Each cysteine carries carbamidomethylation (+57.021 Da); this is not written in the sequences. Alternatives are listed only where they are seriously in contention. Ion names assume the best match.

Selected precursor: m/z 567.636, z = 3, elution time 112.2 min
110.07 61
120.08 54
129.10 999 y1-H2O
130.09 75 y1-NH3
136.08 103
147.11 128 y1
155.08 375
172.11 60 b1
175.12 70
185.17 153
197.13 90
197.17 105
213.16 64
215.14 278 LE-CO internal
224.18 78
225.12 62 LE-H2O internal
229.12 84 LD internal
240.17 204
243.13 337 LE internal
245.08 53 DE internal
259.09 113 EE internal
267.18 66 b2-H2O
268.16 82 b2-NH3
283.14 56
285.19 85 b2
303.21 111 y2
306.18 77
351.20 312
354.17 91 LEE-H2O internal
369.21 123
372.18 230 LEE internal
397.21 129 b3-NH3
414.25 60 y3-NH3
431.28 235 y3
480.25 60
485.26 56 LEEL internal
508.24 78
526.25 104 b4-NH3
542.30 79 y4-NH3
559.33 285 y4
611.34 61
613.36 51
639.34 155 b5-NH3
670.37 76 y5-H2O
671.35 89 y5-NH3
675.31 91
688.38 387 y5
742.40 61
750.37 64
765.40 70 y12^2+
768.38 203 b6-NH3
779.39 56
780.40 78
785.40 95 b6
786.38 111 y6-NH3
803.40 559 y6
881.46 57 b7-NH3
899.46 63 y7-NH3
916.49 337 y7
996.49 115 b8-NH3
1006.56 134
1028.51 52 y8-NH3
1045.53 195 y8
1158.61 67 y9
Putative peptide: (carb)-KLEELELDEQQRK [99%]
Modifications: carbamylation on the N-terminus | Molecular formula: C71H121N21O27 | Matched intensity: 71% | Protein: Dual specificity mitogen-activated protein kinase kinase 1 (MAP2K1, Q02750) | Residues: 36-48 | Species: Homo sapiens | Precursor neutral mass: 1699.886 Da | Residues the ladder does not order: none

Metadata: The sample is from Homo sapiens. Recorded for this sample: strain: HEK293T; material: cells; method: Q Exactive, data-dependent MS/MS. Digest: trypsin. Fragment ions were generated by HCD.